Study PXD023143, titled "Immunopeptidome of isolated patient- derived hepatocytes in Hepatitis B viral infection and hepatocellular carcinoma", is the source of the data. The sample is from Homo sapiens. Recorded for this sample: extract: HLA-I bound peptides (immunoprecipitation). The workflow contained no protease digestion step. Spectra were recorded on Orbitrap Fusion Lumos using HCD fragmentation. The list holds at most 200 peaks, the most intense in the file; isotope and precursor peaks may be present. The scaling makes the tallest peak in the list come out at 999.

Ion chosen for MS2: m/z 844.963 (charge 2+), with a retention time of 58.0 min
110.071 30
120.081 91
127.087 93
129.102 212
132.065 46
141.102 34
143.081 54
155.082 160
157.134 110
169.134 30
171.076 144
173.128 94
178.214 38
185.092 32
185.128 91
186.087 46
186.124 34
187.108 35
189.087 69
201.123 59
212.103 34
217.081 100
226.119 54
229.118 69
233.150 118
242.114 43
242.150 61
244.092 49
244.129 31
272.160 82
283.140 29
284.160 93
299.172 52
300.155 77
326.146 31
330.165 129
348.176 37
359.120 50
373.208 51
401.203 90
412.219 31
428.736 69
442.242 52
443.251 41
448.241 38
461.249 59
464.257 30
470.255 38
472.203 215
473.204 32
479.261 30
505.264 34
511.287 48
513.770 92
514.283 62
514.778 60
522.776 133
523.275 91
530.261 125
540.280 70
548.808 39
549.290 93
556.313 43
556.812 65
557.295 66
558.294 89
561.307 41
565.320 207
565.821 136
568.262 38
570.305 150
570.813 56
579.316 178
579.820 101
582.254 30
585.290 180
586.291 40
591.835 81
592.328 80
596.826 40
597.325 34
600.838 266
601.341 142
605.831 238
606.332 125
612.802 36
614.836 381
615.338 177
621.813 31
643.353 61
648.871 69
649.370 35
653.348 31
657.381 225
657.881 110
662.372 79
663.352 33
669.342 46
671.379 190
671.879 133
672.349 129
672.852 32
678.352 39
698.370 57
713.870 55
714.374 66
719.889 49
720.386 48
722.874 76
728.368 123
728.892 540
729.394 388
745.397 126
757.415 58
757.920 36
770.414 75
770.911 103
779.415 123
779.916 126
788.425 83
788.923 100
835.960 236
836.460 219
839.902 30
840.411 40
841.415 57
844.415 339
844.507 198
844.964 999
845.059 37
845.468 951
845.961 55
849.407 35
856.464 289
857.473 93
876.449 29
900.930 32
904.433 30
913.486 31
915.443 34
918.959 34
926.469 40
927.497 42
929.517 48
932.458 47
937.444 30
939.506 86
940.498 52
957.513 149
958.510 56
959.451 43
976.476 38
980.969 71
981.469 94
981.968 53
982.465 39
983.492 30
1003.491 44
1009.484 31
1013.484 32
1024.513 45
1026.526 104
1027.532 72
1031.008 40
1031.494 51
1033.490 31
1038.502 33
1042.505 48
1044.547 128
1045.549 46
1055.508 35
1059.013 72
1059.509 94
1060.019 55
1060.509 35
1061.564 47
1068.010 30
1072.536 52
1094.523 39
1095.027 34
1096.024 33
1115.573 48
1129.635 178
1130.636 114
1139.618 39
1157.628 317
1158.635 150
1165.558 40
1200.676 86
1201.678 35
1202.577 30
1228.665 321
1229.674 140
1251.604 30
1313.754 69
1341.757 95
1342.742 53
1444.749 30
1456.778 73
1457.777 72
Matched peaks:
157.134  internal-IA-CO
171.076  internal-TS-H2O
173.128  internal-SI-CO
185.128  internal-IA
186.124  internal-GK
189.087  internal-TS
201.123  internal-SI
217.081  internal-DT
229.118  internal-ID
233.150  y2
272.160  internal-SIA
300.155  internal-AID
330.165  y3-H2O
348.176  y3
373.208  internal-TSIA
401.203  internal-AIDT
428.736  b8^2
442.242  b4
443.251  y4-H2O
470.255  b9-H2O^2
479.261  b9^2
513.770  b10-H2O^2
514.283  y5-H2O
522.776  b10^2
523.275  b10^2 isotope
570.305  b5
579.316  b11^2
579.820  b11^2 isotope
605.831  b12-H2O^2
606.332  b12-H2O^2 isotope
614.836  b12^2
615.338  b12^2 isotope
662.372  b13-H2O^2
671.379  b13^2
671.879  b13^2 isotope
719.889  b14-H2O^2
720.386  b14-H2O^2 isotope
728.368  b7
728.892  b14^2
729.394  b14^2 isotope
770.414  b15-H2O^2
770.911  b15-H2O^2 isotope
779.415  b15^2
779.916  b15^2 isotope
788.425  y15^2
788.923  y15^2 isotope
835.960  precursor-H2O^2
836.460  precursor-H2O^2 isotope
844.964  precursor^2
845.468  precursor^2 isotope
856.464  b8
857.473  b8 isotope
929.517  a9
939.506  b9-H2O
957.513  b9
958.510  b9 isotope
1026.526  b10-H2O
1027.532  b10-H2O isotope
1044.547  b10
1045.549  b10 isotope
1129.635  a11
1130.636  a11 isotope
1139.618  b11-H2O
1157.628  b11
1158.635  b11 isotope
1200.676  a12
1201.678  a12 isotope
1228.665  b12
1229.674  b12 isotope
1313.754  a13
1341.757  b13
1456.778  b14
1457.777  b14 isotope
Putative IDs:
1) IGDRQTGKTSIAIDTI (99%)
Modifications: none; Theoretical neutral mass: 1687.9105 Da; Intensity explained: 57%; Bonds covered: 12 of 15; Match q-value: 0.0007; Protein's organism: Homo sapiens; Neutral mass: 1687.911 Da; Stretches of unproven order: G2-R4, T6-G7